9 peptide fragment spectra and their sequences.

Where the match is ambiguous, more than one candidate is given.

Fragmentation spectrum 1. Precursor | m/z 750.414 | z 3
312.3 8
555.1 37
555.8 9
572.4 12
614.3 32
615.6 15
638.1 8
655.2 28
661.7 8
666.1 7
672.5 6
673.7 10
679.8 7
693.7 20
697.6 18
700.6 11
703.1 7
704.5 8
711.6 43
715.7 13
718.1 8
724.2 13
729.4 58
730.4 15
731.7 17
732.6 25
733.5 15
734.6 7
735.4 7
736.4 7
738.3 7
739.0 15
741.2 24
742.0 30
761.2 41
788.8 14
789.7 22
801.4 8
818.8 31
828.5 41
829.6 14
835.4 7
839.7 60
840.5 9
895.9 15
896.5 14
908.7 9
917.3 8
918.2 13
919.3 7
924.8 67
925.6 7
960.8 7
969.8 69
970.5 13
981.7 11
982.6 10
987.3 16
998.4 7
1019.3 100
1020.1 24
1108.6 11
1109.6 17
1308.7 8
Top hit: VIVFLTDGHPTAGIVDPTQIR
Conf.: very high
Calculated mass: 2248.2216 Da | Order not fixed by the main ion series: V1-I2, G8-A12, P17-Q19, I20-R21
Peak labels: y(19)²⁺ 1019.3 | y(18)²⁺ 969.8 | y(16)²⁺ 839.7 | y(6) 729.4 | b(14)²⁺ 711.6 | b(15)²⁺ 761.2 | y(7) 828.5 | y(5) 614.3 | b(16)²⁺ 818.8 | b(13)²⁺ 655.2 | y(14)²⁺ 731.7 | y(6) isotope 730.4 | y(17)²⁺ 895.9 | y(15)²⁺ 788.8 | y(7) isotope 829.6 | b(5) 572.4 | b(19)²⁺ 981.7 | b(18)-H2O²⁺ 908.7 | b(13) 1308.7 | b(3) 312.3 | y(9) 998.4 | y(19)³⁺ 679.8

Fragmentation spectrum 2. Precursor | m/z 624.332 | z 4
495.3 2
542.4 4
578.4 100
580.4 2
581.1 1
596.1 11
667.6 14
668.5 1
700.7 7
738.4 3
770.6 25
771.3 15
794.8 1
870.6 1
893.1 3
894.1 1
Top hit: GGAPLVFLDDIQMHVLQIDKER
Conf.: high
Calculated mass: 2493.3050 Da | Order not fixed by the main ion series: G1-A3, P4-L5, F7-D9, D10-R22
Peak labels: y(19)³⁺ 770.6 | y(6)-NH3 771.3 | y(16)³⁺ 667.6 | y(17)³⁺ 700.7 | y(13)³⁺ 542.4

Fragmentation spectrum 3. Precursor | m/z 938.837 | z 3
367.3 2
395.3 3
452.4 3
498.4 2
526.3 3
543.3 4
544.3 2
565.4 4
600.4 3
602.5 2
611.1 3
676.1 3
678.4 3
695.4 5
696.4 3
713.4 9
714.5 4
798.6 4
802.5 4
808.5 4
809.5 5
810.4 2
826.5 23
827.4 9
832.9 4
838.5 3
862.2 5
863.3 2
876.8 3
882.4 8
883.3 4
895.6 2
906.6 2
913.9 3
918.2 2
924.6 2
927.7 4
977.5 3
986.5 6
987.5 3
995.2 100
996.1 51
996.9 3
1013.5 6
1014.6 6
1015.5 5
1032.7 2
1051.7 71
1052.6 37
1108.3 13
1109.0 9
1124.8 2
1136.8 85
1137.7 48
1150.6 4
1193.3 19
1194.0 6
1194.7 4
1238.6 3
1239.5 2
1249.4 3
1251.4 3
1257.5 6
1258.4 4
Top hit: GIMQLGLLNPEQVASLHPNGPLTTWK
Conf.: high
Calculated mass: 2813.4898 Da | Order not fixed by the main ion series: G1-Q4, N9-L16, P18-N19, G20-K26
Peak labels: y(18)²⁺ 995.2 | y(21)²⁺ 1136.8 | y(19)²⁺ 1051.7 | b(8) 826.5 | y(22)²⁺ 1193.3 | y(20)²⁺ 1108.3 | b(7) 713.4 | b(8) isotope 827.4 | y(9) 1013.5 | b(8)-NH3 809.5 | b(7) isotope 714.5 | b(8)-H2O 808.5 | y(7) 802.5 | b(5) 543.3 | y(10) 1150.6 | b(5)-NH3 526.3 | b(6) 600.4 | b(8)-NH3 isotope 810.4

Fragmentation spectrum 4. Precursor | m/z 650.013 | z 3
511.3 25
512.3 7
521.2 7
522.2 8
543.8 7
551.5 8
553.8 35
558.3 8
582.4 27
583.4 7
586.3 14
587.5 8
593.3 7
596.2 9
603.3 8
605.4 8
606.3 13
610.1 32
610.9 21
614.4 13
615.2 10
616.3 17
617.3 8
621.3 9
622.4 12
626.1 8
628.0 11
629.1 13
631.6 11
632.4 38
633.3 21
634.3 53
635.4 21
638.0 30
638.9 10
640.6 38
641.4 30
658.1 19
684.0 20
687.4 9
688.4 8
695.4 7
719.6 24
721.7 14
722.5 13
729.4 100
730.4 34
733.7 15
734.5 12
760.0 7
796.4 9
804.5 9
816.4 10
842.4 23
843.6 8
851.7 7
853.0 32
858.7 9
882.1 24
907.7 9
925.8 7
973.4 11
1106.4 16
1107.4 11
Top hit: ISSFAQPDM(+15.99)ILFAPGLPK
Conf.: high
Calculated mass: 1947.0176 Da | Order not fixed by the main ion series: I1-Q6, P7-I10, P14-G15, P17-K18
Peak labels: y(7) 729.4 | b(6) 634.3 | b(10)²⁺ 553.8 | y(7) isotope 730.4 | b(11)²⁺ 610.1 | b(16)²⁺ 853.0 | y(6) 582.4 | y(5) 511.3 | b(13)²⁺ 719.6 | y(8) 842.4 | b(6) isotope 635.4 | b(12)²⁺ 684.0 | y(12)²⁺ 658.1 | b(6)-H2O 616.3 | b(10) 1106.4 | a(6) 606.3 | b(10) isotope 1107.4 | b(15)²⁺ 796.4 | y(8) isotope 843.6 | y(6) isotope 583.4 | y(5) isotope 512.3

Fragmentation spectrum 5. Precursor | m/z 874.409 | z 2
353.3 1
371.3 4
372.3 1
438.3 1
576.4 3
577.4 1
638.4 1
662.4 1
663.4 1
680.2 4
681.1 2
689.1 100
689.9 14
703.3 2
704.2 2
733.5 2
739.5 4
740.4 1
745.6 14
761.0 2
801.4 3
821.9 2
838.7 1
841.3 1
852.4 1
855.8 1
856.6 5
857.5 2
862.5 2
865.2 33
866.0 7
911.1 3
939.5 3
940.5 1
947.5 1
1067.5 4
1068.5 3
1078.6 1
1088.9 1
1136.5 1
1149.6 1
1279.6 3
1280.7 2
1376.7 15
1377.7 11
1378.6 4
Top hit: VAADIEAMDVDQSQQK
Conf.: high
Calculated mass: 1746.8094 Da | Order not fixed by the main ion series: V1-M8, D9-K16
Peak labels: p-H2O²⁺ 865.2 | b(8) 801.4

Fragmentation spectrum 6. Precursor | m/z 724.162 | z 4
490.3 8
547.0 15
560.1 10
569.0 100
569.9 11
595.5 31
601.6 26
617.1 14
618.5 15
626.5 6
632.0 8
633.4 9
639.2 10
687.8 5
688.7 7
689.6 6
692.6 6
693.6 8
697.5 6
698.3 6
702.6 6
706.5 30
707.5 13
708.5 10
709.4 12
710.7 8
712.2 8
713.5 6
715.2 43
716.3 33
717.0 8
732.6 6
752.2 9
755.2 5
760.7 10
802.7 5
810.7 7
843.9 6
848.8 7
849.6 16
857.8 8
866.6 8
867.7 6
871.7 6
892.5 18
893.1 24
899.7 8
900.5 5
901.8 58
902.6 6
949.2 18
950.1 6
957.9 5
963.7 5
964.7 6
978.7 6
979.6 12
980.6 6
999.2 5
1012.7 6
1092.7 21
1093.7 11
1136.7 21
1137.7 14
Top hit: VGLIQNQIILPTTAPVPQQIESLHQR
Conf.: high
Calculated mass: 2892.6185 Da | Order not fixed by the main ion series: V1-I8, A14-V16, P17-R26
Peak labels: y(15)³⁺ 569.0 | y(16)²⁺ 901.8 | b(11)²⁺ or y(16)-H2O³⁺ 595.5 | y(16)³⁺ 601.6 | b(10) 1092.7 | y(17)-H2O²⁺ 949.2 | y(10)²⁺ 618.5 | b(9) 979.6 | b(10) isotope 1093.7 | y(17)³⁺ 639.2 | y(13)²⁺ 752.2 | b(8) 866.6 | b(9) isotope 980.6 | b(8) isotope 867.7 | y(14)²⁺ 802.7

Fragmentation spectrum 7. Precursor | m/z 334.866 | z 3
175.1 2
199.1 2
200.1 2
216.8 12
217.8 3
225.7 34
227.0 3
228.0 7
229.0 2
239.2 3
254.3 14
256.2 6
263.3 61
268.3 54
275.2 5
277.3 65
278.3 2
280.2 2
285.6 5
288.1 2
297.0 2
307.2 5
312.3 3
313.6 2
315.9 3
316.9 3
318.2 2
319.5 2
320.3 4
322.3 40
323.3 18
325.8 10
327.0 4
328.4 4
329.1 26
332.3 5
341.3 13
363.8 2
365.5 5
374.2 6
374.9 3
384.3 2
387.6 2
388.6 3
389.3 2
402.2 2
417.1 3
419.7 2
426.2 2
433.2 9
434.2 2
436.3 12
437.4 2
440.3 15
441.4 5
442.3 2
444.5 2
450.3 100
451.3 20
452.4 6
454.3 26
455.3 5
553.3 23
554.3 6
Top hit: VRPTVQFR
Conf.: very high
Calculated mass: 1001.5770 Da | Order not fixed by the main ion series: V1-R2, F7-R8
Peak labels: y(3) 450.3 | b(5)²⁺ 277.3 | b(5)-H2O²⁺ 268.3 | y(2) 322.3 | y(3)²⁺ 225.7 | p-H2O³⁺ 329.1 | b(4) 454.3 | b(5) 553.3 | y(3) isotope 451.3 | b(6)²⁺ 341.3 | b(4)-H2O 436.3 | y(5)²⁺ 325.8 | y(3)-NH3 433.2 | b(2) 256.2 | b(5) isotope 554.3 | b(4) isotope 455.3 | b(2)-NH3 239.2 | y(3)-NH3 isotope 434.2 | b(4)-H2O isotope 437.4

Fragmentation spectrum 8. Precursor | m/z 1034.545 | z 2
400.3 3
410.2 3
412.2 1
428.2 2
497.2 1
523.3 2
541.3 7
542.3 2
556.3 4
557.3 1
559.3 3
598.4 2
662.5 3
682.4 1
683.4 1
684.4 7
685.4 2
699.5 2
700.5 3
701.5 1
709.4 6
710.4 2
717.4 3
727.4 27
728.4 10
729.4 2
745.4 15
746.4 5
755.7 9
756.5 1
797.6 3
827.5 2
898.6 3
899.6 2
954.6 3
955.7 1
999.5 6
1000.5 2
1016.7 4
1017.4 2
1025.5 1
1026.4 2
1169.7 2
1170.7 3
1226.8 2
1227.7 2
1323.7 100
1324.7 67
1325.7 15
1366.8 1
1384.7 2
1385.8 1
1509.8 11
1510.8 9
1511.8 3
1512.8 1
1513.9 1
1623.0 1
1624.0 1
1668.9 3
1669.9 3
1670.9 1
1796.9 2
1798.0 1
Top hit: ETGSALWPGGLTTIQGVQPR
Conf.: very high
Calculated mass: 2067.0749 Da | Order not fixed by the main ion series: E1-L6, P8-L11, G16-V17, P19-R20
Peak labels: y(13) 1323.7 | y(13) isotope 1324.7 | b(7)-H2O 727.4 | b(7) 745.4 | y(14) 1509.8 | b(7)-H2O isotope 728.4 | y(14) isotope 1510.8 | y(14)²⁺ 755.7 | y(6) 684.4 | b(6)-H2O 541.3 | y(9) 999.5 | b(7) isotope 746.4 | y(5) 556.3 | y(13)²⁺ 662.5 | y(3) 400.3 | b(17) 1668.9 | y(7) 797.6 | y(8) 898.6 | b(17) isotope 1669.9 | b(12) 1170.7 | a(7) 717.4 | b(6) 559.3 | b(14) 1384.7 | b(5)-H2O 428.2 | b(18) 1796.9 | y(9) isotope 1000.5 | y(6) isotope 685.4 | b(6)-H2O isotope 542.3 | b(18) isotope 1798.0 | y(5) isotope 557.3 | b(14) isotope 1385.8 | b(14)-H2O 1366.8

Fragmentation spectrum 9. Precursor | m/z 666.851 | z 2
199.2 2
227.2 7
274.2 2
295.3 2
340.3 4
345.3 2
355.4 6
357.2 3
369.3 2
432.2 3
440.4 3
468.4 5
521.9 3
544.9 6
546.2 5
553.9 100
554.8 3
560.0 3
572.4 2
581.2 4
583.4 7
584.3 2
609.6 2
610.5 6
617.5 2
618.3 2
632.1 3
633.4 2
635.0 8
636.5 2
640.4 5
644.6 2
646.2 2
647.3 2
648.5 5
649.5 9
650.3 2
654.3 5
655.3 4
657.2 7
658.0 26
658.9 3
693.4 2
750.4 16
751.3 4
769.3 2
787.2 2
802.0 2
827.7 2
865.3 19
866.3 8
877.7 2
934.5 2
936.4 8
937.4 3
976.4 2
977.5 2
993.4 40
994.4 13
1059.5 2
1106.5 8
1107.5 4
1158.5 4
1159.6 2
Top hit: LLIGADGM(+15.99)NSAVR
Conf.: very high
Calculated mass: 1331.6867 Da | Order not fixed by the main ion series: none
Peak labels: y(11)²⁺ 553.9 | y(10) 993.4 | p-H2O²⁺ 658.0 | y(8) 865.3 | y(7) 750.4 | y(10) isotope 994.4 | y(8) isotope 866.3 | y(11) 1106.5 | y(9) 936.4 | b(6) 583.4 | b(2) 227.2 | b(5) 468.4 | b(7) 640.4 | y(5) 546.2 | y(7) isotope 751.3 | b(12) 1158.5 | y(11) isotope 1107.5 | b(3) 340.3 | a(5) 440.4 | y(9) isotope 937.4 | y(4) 432.2 | a(2) 199.2 | y(6) 693.4 | y(3) 345.3 | b(12) isotope 1159.6 | b(6) isotope 584.3 | b(11) 1059.5 | y(2) 274.2

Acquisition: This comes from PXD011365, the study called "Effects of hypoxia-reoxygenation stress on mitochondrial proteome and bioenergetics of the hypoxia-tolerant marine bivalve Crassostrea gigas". Taxonomy: Magallana gigas. Experimental condition: material: gill mitochondria; extract: phosphoprotein-enriched mitochondrial proteins. The proteins had been digested by trypsin. Fragment m/z values are accurate only to about 0.5.